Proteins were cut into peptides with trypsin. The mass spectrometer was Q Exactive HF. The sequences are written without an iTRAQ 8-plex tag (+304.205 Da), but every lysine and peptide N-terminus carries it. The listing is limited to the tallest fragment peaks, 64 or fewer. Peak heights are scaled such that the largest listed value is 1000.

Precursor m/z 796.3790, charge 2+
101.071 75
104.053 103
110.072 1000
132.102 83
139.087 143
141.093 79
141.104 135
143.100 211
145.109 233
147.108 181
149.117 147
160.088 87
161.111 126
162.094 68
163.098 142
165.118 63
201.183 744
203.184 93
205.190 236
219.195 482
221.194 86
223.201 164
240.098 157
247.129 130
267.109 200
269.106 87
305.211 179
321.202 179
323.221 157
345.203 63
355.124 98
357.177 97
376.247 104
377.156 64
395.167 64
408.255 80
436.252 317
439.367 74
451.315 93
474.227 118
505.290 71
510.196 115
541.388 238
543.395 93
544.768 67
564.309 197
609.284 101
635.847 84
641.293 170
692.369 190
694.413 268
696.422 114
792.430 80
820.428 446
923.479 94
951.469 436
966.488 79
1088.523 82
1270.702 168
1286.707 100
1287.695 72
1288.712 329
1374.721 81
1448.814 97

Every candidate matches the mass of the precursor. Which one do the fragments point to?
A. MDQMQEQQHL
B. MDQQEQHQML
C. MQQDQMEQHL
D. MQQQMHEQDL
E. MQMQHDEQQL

Pick D, MQQQMHEQDL. The matched b and y ions number 2 for A, 2 for B, 4 for C, 11 for D and 3 for E.

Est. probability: 0.99
Peak labels:
101.071: imm Q
104.053: imm M
110.072: imm H
132.102: y1
247.129: y2
305.211: tag ion
357.177: y3-18
377.156: HEQ-18 internal
395.167: HEQ internal
408.255: a1
436.252: b1
510.196: HEQD internal
544.768: b6^2
564.309: b2
609.284: b7^2
641.293: y5
692.369: b3
792.430: a4
820.428: b4
923.479: a5
951.469: b5
1088.523: b6